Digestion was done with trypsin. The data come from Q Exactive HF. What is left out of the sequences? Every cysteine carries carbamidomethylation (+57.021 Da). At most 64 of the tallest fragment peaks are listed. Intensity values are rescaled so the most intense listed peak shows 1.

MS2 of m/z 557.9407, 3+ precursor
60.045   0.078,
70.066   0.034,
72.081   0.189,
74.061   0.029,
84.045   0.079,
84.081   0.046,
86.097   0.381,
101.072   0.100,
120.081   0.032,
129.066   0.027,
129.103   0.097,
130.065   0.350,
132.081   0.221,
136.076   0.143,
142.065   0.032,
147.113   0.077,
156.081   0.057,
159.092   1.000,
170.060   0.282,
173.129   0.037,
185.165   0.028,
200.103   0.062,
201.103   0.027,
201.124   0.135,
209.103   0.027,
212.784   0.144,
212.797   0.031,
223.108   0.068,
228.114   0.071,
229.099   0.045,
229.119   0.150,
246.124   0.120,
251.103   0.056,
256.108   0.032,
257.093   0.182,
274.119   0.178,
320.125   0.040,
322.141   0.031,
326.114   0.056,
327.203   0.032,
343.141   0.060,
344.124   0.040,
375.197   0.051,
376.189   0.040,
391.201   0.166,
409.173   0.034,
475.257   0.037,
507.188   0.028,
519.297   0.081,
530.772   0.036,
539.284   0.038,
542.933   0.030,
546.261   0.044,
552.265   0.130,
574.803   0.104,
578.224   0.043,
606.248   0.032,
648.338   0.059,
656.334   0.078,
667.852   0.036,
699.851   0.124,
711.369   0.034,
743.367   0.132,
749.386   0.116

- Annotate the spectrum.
  147.11 y_1, 74.06 y_1^2, 391.20 y_3, 519.30 y_4, 648.34 y_5, 749.39 y_6, 375.20 y_6^2, 475.26 y_8^2, 539.28 y_9^2, 574.80 y_10^2, 656.33 y_11^2, 699.85 y_12^2, 743.37 y_13^2, 274.12 b_2, 129.10 y_1-H2O, 327.20 y_3-CH4SO, 530.77 y_9-NH3^2, 667.85 y_12-CH4SO^2, 711.37 y_13-CH4SO^2, 256.11 b_2-H2O, 343.14 b_3-H2O, 246.12 a_2, 552.27 precursor-NH3^3, 173.13 SL-CO internal, 200.10 AQ internal, 201.12 SL internal, 223.11 SY-CO internal, 251.10 SY internal, 322.14 SYA internal, 409.17 SSYA internal, 60.05 S immonium, 70.07 P immonium, 84.05 E-H2O immonium, 84.08 K-NH3 immonium, 86.10 L/I immonium, 101.07 Q immonium, 136.08 Y immonium, 159.09 W immonium

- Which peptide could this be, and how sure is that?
  WSSYAQSLTEKPM(+15.99)K
Estimated confidence: 0.99

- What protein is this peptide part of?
  5-methyltetrahydropteroyltriglutamate--homocysteine S-methyltransferase (CNAG_01890, J9VXF1), residues 544 to 557.